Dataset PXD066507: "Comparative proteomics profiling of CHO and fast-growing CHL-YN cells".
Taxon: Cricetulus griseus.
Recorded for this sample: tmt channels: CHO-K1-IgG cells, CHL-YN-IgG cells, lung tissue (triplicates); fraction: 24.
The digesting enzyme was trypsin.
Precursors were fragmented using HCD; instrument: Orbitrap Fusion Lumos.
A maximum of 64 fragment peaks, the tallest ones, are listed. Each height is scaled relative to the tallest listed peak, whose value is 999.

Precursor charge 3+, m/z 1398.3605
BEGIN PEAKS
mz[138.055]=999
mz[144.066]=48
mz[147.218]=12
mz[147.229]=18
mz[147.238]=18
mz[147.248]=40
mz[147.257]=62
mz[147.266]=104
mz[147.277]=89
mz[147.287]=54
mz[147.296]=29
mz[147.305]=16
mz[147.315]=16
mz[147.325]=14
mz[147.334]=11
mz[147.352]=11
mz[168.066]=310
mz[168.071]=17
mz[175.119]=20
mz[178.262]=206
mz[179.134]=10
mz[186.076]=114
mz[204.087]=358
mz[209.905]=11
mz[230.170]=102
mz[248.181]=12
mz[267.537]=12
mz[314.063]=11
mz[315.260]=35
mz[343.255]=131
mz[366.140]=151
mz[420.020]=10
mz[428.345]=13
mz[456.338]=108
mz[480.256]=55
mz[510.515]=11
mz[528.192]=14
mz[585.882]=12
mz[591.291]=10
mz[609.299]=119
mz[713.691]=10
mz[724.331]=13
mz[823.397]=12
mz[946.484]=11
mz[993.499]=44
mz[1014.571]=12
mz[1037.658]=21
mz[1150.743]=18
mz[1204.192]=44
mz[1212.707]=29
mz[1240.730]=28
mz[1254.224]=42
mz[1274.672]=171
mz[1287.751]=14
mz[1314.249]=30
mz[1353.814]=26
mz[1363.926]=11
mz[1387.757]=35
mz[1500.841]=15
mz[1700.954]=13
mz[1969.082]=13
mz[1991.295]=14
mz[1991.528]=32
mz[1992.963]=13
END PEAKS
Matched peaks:
175.119  y1
480.256  y4
609.299  y5
724.331  y6
823.397  y7
993.499  y9
1274.672  y12
1387.757  y13
1500.841  y14
1700.954  y16
1969.082  y19
343.255  b1
456.338  b2
1037.658  b8
1150.743  b9
591.291  y5-H2O
315.260  a1
428.345  a2
138.055  oxonium HexNAc fragment
144.066  oxonium HexNAc fragment
168.066  oxonium HexNAc-2H2O
186.076  oxonium HexNAc-H2O
204.087  oxonium HexNAc
366.140  oxonium HexHexNAc
528.192  oxonium Hex2HexNAc
1212.707  Y0^2
1314.249  Y1^2
230.170  tag ion
Likeliest peptide: [TMT6plex]-ILPNGSLLLPAIGIVDEGTFR plus an N-glycan near 1769 Da; its composition is open (confidence 90%)
Precursor neutral mass: 4192.060 Da